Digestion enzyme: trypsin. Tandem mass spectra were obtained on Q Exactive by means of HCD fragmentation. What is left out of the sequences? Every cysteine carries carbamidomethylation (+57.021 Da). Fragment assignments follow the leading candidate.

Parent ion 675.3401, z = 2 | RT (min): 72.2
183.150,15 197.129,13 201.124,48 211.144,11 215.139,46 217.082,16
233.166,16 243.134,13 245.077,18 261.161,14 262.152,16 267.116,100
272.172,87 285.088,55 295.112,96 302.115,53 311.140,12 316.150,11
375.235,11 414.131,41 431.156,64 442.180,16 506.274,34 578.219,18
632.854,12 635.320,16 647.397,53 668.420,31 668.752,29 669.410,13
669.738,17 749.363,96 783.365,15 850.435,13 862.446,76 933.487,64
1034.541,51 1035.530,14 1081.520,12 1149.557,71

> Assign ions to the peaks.
262.152	y2 +SR
375.235	y3 +L
506.274	y4 +M
635.320	y5 +E
749.363	y6 +N
862.446	y7 +L
933.487	y8 +A
1034.541	y9 +T
1149.557	y10 +D
201.124	b2 +SL
316.150	b3 +D

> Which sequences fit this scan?
SLDTALNEMLSR
Certainty: 0.99
Runners-up: none